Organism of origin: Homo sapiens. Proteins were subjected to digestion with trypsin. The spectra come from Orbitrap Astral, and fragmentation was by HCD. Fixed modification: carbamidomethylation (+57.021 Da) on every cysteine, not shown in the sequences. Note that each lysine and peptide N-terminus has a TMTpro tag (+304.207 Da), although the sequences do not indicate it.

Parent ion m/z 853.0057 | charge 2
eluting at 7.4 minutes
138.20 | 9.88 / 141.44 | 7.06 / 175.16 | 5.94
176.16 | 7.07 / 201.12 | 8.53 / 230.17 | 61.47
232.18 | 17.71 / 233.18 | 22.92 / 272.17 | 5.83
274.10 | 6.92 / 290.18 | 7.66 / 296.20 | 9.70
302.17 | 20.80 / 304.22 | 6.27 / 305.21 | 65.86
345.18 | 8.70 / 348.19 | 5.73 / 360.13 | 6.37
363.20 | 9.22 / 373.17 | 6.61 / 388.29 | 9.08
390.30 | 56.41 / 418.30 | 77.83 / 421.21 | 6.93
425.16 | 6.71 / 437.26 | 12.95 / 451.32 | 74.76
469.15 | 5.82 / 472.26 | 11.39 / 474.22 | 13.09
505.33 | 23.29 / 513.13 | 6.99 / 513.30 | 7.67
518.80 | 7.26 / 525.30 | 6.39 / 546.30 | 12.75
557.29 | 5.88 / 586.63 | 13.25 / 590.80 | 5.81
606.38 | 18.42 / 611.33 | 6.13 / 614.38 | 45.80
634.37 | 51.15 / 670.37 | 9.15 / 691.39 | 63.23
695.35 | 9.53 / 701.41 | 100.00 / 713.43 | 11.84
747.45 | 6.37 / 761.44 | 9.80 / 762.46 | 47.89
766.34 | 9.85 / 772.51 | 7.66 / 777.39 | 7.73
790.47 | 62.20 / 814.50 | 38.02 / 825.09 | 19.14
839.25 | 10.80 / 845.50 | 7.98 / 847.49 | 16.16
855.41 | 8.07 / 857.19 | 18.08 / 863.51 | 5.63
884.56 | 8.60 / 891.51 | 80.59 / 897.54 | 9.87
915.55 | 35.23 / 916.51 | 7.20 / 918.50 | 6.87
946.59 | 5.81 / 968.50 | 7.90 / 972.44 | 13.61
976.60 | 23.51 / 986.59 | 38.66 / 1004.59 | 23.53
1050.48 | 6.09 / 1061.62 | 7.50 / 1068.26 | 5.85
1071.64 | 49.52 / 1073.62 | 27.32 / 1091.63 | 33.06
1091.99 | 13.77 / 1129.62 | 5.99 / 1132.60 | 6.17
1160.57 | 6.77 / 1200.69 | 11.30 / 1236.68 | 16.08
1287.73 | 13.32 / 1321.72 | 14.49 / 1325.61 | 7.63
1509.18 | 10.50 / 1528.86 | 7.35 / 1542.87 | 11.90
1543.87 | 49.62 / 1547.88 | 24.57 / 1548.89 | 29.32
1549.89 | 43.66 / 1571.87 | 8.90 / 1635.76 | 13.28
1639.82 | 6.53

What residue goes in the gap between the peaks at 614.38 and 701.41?
The distance between the peaks is 87.03, which fits the residue mass of serine (S), 87.03.

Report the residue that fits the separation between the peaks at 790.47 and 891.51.
The gap equals 101.04 and corresponds to threonine (T), which has a residue mass of 101.05.

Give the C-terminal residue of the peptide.
K (lysine).

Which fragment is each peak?
int. VT	201.12
int. SEG	274.10
int. TIS	302.17
tag ion	305.21
int. SEGV	373.17
a1+	390.30
b1+	418.30
y1+	451.32
b2+	505.33
a3+	606.38
y2+	614.38
b3+	634.37
b4+	691.39
y3+	701.41
a5+	762.46
b5+	790.47
y4+	814.50
a6+	863.51
b6+	891.51
y5-H2O+	897.54
y5+	915.55
a7+	976.60
b7-H2O+	986.59
b7+	1004.59
y7+	1071.64
b8-H2O+	1073.62
b8+	1091.63
y8+	1200.69
b9-H2O+	1236.68

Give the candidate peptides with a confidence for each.
LSEGVTISYK, probability 0.99